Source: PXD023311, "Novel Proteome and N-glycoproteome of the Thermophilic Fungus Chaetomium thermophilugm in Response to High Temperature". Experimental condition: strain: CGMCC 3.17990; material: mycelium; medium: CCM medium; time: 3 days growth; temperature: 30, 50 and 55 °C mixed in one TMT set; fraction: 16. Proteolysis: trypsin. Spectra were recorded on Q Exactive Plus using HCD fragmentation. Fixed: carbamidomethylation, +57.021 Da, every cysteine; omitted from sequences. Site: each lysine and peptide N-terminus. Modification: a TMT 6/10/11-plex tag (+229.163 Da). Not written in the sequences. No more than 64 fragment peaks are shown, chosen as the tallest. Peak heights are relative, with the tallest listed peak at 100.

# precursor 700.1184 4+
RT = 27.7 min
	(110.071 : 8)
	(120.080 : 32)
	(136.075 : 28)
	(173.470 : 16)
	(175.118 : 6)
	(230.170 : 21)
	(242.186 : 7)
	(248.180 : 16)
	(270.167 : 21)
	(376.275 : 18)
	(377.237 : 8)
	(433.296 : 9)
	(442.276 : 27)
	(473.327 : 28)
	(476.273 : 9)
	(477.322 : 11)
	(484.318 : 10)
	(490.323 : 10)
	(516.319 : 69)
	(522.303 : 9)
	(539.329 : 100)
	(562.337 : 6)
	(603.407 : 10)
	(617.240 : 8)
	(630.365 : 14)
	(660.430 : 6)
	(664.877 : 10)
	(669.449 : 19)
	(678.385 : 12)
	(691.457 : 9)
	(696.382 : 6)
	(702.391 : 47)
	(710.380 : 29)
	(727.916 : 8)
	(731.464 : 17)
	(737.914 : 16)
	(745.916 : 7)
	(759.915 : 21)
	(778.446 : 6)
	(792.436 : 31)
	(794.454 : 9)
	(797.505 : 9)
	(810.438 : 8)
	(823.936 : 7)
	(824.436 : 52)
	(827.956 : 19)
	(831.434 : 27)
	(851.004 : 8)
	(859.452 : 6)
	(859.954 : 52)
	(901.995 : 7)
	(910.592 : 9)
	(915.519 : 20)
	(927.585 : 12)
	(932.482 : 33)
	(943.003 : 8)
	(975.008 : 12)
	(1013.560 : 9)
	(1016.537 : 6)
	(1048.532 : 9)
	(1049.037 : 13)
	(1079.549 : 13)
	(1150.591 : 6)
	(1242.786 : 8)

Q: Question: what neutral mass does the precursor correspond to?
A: 2796.444 Da, where the mass equals 4 times (m/z − 1.00728).

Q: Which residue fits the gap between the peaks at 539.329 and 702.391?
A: The residue mass of tyrosine (Y) is 163.063, which matches the gap of 163.062.

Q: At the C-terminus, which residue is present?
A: Arginine (R).

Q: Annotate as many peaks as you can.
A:
- y1 +R, 175.12
- y4 +PLG, 442.28
- y5 +P, 539.33
- y5^2, 270.17
- y6 +Y, 702.39
- y7 +E, 831.43
- y8 +T, 932.48
- y9 +F, 1079.55
- y10 +A, 1150.59
- b2 +M(+15.99)V, 476.27
- b5^2 +PTK, 516.32
- b7^2 +PM, 630.37
- b8^2 +C, 710.38
- b9^2 +V, 759.92
- b10^2 +E, 824.44
- b11^2 +A, 859.95
- b14^2 +FTE, 1048.53
- y5-17, 522.30
- b13-18^2, 975.01
- int PMCVE, 617.24
- immonium F, 120.08
- immonium Y, 136.08
- tag ion, 230.17
- b14^2 M+1, 1049.04

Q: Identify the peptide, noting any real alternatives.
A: M(+15.99)VPTKPMCVEAFTEYPPLGR, probability 99%

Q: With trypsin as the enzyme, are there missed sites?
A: Count: 0.

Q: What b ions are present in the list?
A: b2, b5, b7, b8, b9, b10, b11 and b14.

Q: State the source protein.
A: Elongation factor 1-alpha (CTHT_0012210, G0S136, Chaetomium thermophilum), residues 403 to 422.